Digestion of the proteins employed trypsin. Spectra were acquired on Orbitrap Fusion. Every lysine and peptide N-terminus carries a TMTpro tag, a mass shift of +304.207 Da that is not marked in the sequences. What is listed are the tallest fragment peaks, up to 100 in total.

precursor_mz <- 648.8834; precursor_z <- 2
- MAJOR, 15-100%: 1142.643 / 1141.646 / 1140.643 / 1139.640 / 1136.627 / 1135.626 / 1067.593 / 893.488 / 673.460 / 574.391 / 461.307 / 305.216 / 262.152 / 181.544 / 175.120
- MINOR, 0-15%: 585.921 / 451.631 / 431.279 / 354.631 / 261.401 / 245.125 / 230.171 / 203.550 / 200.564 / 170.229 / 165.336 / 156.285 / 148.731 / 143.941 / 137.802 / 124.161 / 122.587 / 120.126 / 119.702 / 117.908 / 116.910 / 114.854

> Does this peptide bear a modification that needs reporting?
No modification to report.

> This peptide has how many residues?
Its length is 9 residues.

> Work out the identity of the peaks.
y1	175.120
y2-NH3	245.125
y2	262.152
cleaved tag	305.216
b2	461.307
b3	574.391
b4	673.460
y8	893.488

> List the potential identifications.
1. VGLVQFSSR - confident

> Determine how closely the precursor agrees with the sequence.
That is an error of 0.0 ppm, since the calculated m/z is 648.8834.

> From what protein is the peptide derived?
Matrilin-4 (Matn4, O89029), residues 427 to 435.